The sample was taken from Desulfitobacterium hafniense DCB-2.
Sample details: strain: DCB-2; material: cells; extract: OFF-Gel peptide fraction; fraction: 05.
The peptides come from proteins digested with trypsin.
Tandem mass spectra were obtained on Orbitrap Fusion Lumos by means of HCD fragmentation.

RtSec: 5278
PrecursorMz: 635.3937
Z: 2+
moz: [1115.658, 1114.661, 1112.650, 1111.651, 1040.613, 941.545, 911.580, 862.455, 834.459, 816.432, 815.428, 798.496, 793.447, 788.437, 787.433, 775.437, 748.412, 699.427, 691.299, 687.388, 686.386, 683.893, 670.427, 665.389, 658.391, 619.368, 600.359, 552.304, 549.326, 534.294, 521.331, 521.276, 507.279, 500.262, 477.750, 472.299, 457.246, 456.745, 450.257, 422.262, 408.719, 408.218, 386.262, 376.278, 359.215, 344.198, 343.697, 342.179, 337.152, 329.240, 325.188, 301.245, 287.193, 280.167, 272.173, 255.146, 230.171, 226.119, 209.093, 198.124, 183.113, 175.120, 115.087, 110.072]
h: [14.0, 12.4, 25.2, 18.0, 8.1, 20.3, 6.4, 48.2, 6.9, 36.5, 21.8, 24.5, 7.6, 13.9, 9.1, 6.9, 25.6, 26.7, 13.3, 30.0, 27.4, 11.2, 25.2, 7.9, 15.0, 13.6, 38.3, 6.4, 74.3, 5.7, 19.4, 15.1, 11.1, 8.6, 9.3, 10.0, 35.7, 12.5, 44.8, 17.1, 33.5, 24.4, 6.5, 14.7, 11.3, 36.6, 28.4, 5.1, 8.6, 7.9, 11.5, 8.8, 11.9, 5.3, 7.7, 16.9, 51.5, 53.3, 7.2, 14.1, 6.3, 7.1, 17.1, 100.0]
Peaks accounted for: [(175.12, "y1"), (272.17, "y2"), (670.43, "y6"), (941.55, "y9"), (329.24, "b1"), (386.26, "b2"), (600.36, "b4"), (699.43, "b5"), (798.50, "b6"), (911.58, "b7"), (255.15, "y2-NH3"), (342.18, "y3-NH3"), (301.25, "a1"), (230.17, "tag ion")]
Call: (+229.16)-VGVDVVLSPR
Conf.: almost certain
Next best: nothing close
Mods: a TMT 6/10/11-plex tag on the N-terminus
Elemental formula: C54[13C]4H101N14[15N]O16
Monoisotopic mass: 1268.7655 Da
Precursor mass error: +5.8 ppm
Intensity explained: 20%
Cleavages seen: 8 of 9
Protein: Trk system potassium uptake protein TrkA (Dhaf_2907, B8FYK7)
Position in protein: 338-347
Taxon: Desulfitobacterium hafniense
Precursor neutral mass: 1268.773 Da
Residues whose order the peaks leave open: V3-D4